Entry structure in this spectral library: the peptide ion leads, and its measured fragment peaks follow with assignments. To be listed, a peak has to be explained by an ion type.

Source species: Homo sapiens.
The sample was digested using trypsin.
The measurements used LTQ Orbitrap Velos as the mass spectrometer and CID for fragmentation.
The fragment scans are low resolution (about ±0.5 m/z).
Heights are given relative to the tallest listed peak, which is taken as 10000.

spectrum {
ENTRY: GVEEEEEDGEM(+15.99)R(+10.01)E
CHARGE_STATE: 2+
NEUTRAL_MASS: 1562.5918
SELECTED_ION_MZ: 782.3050
{461.1, 3271} y3
{590.1, 1940} y4
{647.2, 10000} y5
{648.3, 2019} y5 isotope
{673.2, 1081} b6
{704.4, 1256} y11(2+)
{802.2, 1449} b7
{891.3, 6118} y7
{892.2, 2642} y7 isotope
{917.3, 1935} b8
{974.3, 1136} b9
{1002.3, 1848} y8-H2O
{1020.2, 5688} y8
{1021.3, 1617} y8 isotope
{1085.4, 1372} b10-H2O
{1103.3, 1219} b10
{1149.3, 2517} y9
{1150.3, 1803} y9 isotope
{1278.4, 2988} y10
{1279.3, 1960} y10 isotope
{1407.4, 1076} y11
}
Posterior probability: 99%

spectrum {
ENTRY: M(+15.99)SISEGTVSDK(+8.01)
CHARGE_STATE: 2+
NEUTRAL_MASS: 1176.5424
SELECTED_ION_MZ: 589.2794
{235.1, 1211} b2
{348.2, 2681} b3
{357.2, 959} y3
{456.1, 1130} y4
{539.2, 1824} y5-H2O
{546.2, 1416} b5-H2O
{557.4, 5020} y5
{558.4, 2192} y5 isotope
{603.1, 753} b6-H2O
{614.2, 4431} y6
{615.3, 646} y6 isotope
{743.2, 2385} y7
{744.4, 1265} y7 isotope
{830.3, 10000} y8
{831.3, 3047} y8 isotope
{943.4, 2435} y9
{944.4, 1005} y9 isotope
{1030.3, 759} y10
}
Posterior probability: 99%

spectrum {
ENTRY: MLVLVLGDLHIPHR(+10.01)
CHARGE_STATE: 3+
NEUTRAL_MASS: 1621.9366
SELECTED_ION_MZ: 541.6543
{217.1, 1393} a2
{245.1, 1261} b2
{344.2, 916} b3
{419.2, 1801} y3
{420.3, 394} y3 isotope
{457.3, 323} b4
{477.6, 1912} y8(2+) or b9(2+)
{556.2, 254} b5
{583.9, 4092} y10(2+)
{640.2, 4622} y11(2+)
{690.0, 10000} y12(2+)
{746.3, 911} y13(2+)
}
Posterior probability: 99%

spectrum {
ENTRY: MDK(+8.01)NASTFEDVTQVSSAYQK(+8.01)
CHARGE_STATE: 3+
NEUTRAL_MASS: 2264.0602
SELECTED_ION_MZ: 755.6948
{446.3, 1248} y3
{517.3, 841} y4
{568.3, 832} b5
{574.3, 1313} b10(2+)
{604.3, 3010} y5
{665.4, 975} b12-H2O(2+)
{674.3, 1234} b12(2+) or y6-NH3
{691.3, 10000} y6
{692.3, 3381} y6 isotope
{788.0, 896} b14(2+)
{790.4, 5283} y7
{791.5, 2129} y7 isotope
{903.4, 907} b8
{910.6, 860} b17(2+)
{918.5, 2961} y8
{919.4, 1219} y8 isotope
{1010.5, 997} y18(2+)
{1019.5, 2639} y9
{1020.5, 1504} y9 isotope
{1056.5, 1509} b19(2+)
{1246.5, 987} b11
}
Posterior probability: 99%